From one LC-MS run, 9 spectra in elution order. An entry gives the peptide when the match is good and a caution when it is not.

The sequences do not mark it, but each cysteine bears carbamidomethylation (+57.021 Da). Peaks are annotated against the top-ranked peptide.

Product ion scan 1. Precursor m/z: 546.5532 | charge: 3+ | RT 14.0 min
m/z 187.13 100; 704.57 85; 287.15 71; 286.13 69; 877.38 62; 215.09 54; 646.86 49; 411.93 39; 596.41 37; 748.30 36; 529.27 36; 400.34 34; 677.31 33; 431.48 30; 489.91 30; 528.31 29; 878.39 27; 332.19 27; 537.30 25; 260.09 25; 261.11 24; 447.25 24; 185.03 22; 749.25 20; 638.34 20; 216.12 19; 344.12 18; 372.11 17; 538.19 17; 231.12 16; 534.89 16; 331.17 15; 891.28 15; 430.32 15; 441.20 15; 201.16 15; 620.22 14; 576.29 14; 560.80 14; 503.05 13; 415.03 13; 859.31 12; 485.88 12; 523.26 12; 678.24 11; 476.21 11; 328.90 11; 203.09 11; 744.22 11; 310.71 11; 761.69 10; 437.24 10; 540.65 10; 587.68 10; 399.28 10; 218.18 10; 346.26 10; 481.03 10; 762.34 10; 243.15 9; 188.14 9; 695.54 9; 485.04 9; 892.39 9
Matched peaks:
* 523.26 = y4
* 620.22 = y5
* 560.80 = y9 2+
* 596.41 = y10 2+
* 646.86 = y11 2+
* 431.48 = y11 3+
* 704.57 = y12 2+
* 231.12 = b2
* 346.26 = b3
* 447.25 = b4
* 203.09 = a2
Assignment: N(deam)DDTADRDNPSTCR
Posterior probability: 0.90

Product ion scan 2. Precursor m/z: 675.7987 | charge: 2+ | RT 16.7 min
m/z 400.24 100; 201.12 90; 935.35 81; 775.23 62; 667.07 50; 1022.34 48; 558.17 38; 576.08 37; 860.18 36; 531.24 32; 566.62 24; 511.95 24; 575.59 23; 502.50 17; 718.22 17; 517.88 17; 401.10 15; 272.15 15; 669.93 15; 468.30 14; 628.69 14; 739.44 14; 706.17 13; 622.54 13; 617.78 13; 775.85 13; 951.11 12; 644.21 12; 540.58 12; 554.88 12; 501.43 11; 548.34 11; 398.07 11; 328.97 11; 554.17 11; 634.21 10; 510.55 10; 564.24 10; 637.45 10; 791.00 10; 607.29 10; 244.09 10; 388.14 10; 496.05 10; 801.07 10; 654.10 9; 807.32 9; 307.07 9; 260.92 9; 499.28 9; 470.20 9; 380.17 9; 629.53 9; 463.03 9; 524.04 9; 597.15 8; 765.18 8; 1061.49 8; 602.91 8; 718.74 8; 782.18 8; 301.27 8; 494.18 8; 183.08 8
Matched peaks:
* 400.24 = y3
* 501.43 = y4
* 558.17 = y5
* 718.22 = y6
* 775.23 = y7
* 935.35 = y8
* 468.30 = y8 2+
* 1022.34 = y9
* 201.12 = b2
* 272.15 = b3
* 328.97 = b4
* 951.11 = b10
* 183.08 = b2-H2O
* 398.07 = b5-H2O
* 244.09 = a3
* 301.27 = a4
* 388.14 = a5 or y7 2+
* 576.08 = b6 or y11 2+
* 667.07 = parent-H2O 2+
* 401.10 = y3 13C
Assignment: SLAGSCGCGTPQR
Posterior probability: 0.99

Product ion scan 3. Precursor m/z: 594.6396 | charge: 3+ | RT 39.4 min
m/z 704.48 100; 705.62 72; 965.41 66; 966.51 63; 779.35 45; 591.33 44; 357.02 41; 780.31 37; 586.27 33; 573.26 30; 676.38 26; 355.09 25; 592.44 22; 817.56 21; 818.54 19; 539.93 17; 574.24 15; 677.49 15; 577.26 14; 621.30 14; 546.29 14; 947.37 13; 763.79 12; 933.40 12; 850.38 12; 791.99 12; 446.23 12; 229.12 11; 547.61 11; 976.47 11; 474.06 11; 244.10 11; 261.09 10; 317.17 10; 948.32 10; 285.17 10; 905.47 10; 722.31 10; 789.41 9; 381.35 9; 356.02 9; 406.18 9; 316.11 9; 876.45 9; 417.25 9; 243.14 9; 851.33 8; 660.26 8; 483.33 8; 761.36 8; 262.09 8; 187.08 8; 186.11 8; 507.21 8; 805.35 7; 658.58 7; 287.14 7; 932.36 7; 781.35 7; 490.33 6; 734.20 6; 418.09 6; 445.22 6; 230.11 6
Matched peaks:
* 406.18 = y4
* 507.21 = y5
* 621.30 = y6
* 722.31 = y7
* 779.35 = y8
* 850.38 = y9
* 965.41 = y10
* 483.33 = y10 2+
* 539.93 = y11 2+
* 763.79 = y15 2+
* 490.33 = b4
* 591.33 = b5
* 704.48 = b6
* 817.56 = b7
* 761.36 = y8-H2O
* 381.35 = y8-H2O 2+
* 947.37 = y10-H2O
* 676.38 = a6
* 592.44 = b5 13C
Assignment: RVYATILN(deam)AGTNTDGSK
Posterior probability: 0.98

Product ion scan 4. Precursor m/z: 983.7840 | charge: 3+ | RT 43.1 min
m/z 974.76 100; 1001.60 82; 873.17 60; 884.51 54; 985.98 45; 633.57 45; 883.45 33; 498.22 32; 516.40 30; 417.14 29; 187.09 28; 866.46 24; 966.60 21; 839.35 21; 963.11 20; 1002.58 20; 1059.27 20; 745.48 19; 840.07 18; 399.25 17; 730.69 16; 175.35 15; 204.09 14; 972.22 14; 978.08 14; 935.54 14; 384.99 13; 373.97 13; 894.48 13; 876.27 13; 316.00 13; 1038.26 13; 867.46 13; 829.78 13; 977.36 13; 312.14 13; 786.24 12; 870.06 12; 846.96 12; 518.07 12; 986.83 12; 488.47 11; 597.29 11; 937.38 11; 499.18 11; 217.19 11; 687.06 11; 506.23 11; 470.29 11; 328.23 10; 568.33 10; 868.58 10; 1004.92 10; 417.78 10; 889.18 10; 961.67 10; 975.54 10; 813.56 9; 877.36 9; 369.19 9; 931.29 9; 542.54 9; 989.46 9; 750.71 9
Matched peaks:
* 175.35 = y1
* 633.57 = y6
* 989.46 = y9
* 187.09 = b2
* 516.40 = b5
* 745.48 = b7
* 399.25 = b4-H2O
* 978.08 = parent-H2O 3+
Assignment: ADETVQTSDGSISAQ(deam)HSSASLQDSVNASR
Posterior probability: 0.35
Alternative assignments: ADETVQ(deam)TSDGSISAQHSSASLQDSVNASR (prob. 0.25); ADETVQTSDGSISAQHSSASLQDSVNASR selected as M+1 (prob. 0.20)

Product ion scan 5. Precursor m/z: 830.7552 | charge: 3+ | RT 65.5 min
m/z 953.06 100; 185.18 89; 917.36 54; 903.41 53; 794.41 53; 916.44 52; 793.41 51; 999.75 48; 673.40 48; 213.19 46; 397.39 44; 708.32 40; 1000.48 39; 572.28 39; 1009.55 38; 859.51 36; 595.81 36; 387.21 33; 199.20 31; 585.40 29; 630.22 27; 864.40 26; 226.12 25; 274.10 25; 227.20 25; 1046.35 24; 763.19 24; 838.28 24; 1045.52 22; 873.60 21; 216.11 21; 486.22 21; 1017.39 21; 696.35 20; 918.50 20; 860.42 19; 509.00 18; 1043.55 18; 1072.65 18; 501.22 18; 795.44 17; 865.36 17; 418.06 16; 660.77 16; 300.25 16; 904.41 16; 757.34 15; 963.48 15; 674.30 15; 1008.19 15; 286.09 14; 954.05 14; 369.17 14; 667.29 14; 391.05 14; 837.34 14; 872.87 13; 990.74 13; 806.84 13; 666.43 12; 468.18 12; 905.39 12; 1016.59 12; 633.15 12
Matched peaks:
* 873.60 = y16 2+
* 185.18 = b2
* 501.22 = b4
* 1016.59 = b8
* 509.00 = b8 2+
* 872.87 = b15 2+
* 916.44 = b16 2+
* 486.22 = y4-NH3
* 585.40 = y5-NH3
Assignment: AIRCPFDRQVTDLGDSGVWGLK
Posterior probability: 0.25
Alternative assignments: VDGTVVGSGSDTDLQSTGREKGPVK selected as M+1 (prob. 0.10)
Different peptides fit this precursor.

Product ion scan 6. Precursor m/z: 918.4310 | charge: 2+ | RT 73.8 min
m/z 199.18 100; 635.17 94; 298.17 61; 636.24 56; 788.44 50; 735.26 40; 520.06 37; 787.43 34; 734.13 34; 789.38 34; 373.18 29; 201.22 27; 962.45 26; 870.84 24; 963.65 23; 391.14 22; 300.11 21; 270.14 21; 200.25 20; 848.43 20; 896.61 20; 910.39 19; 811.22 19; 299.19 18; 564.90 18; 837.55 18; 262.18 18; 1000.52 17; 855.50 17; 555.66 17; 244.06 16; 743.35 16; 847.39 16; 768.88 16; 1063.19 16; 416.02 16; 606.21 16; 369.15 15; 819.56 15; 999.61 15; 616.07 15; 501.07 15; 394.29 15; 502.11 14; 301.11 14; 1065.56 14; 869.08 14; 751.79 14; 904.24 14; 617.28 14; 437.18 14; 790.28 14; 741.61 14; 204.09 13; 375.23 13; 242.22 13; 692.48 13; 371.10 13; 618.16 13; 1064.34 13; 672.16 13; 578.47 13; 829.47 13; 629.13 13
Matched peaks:
* 262.18 = y2
* 391.14 = y3
* 520.06 = y4
* 635.17 = y5
* 847.39 = y7
* 962.45 = y8
* 819.56 = y14 2+
* 869.08 = y15 2+
* 199.18 = b2
* 298.17 = b3
* 369.15 = b4
* 244.06 = y2-H2O
* 373.18 = y3-H2O
* 270.14 = a3
* 734.13 = y6 or y12 2+
Assignment: VVVAENFDDIVN(deam)EEDK
Posterior probability: 0.99

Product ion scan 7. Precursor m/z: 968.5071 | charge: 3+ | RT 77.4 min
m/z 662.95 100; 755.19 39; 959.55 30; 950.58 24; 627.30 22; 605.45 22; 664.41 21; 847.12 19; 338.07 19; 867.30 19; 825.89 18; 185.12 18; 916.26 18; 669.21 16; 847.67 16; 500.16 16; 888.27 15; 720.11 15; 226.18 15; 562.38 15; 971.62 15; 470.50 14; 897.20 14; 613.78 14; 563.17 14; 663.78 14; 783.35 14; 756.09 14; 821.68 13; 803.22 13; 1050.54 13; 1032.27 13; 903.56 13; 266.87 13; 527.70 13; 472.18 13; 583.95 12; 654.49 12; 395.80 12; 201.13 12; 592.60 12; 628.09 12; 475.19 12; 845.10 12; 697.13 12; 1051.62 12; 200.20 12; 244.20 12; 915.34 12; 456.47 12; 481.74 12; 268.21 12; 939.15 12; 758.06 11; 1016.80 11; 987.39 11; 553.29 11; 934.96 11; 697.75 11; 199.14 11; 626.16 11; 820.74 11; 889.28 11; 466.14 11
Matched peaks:
* 987.39 = y9
* 697.75 = y14 2+
* 1050.54 = y21 2+
* 201.13 = b2
* 338.07 = b3
* 475.19 = b4
* 803.22 = b8
* 627.30 = b12 2+
* 662.95 = b13 2+
* 755.19 = b15 2+
* 783.35 = b16 2+
Assignment: AEHHSLAGHLAEALAGPGPVAGVELLEEK selected as M+1
Posterior probability: 0.99

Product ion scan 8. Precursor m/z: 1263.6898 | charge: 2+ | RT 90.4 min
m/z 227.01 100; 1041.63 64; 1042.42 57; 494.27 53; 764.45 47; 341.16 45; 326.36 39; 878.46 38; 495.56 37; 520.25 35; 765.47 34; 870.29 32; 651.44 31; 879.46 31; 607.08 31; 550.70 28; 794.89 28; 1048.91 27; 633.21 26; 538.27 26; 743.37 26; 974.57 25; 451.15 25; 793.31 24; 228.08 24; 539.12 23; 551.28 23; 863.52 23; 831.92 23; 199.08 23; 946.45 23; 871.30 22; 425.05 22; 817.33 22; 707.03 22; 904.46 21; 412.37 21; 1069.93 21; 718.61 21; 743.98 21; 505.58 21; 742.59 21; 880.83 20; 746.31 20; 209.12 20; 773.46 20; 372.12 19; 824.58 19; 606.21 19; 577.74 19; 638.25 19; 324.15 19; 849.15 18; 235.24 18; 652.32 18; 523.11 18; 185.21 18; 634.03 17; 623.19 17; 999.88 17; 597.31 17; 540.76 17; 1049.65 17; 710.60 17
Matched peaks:
* 227.01 = y2
* 326.36 = y3
* 494.27 = y5
* 742.59 = y7
* 1041.63 = y10
* 451.15 = b4
* 538.27 = b5
* 651.44 = b6
* 764.45 = b7
* 863.52 = b8
* 520.25 = b5-H2O
* 633.21 = b6-H2O
* 746.31 = b7-H2O
* 946.45 = b9-H2O
* 199.08 = a2
* 1049.65 = a10
* 209.12 = b2-H2O or y2-H2O
Assignment: LLSHSLLVTLASHLPSDFTPAVHA
Posterior probability: 0.90

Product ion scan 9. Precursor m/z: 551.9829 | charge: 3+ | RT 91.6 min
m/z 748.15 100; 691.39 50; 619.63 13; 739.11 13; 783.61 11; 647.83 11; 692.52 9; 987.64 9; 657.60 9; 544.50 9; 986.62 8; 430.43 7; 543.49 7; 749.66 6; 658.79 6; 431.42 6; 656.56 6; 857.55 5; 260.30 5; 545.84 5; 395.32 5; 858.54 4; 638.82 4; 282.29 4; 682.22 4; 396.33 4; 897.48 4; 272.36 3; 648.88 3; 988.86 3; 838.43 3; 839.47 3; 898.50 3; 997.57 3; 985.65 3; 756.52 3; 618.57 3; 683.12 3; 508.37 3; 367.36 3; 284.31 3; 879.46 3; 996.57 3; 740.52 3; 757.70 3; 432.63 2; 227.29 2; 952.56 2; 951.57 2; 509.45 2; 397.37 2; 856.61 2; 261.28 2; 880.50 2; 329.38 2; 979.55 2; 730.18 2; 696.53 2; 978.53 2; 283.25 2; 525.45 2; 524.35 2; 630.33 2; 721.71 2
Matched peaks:
* 986.62 = y11
* 691.39 = y15 2+
* 748.15 = y16 2+
* 951.57 = b11
* 739.11 = y16-H2O 2+
Assignment: ASLPARAAAAARAASAAR selected as M+1
Posterior probability: 0.40

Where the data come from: Species sampled: Mus musculus. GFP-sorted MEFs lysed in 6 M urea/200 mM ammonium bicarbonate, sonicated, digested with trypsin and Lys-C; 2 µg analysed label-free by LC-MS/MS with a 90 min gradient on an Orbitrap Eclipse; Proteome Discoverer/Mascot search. Recorded for this sample: material: oncogene-expressing (E1A, HRas G12V) mouse embryonic fibroblasts; genotype: Rnf144b knockdown (shRNA); medium: DMEM with 10% FBS. Proteins were proteolysed with trypsin. Which instrument and fragmentation? Orbitrap Eclipse and HCD. Fragment tolerance: 0.5 m/z.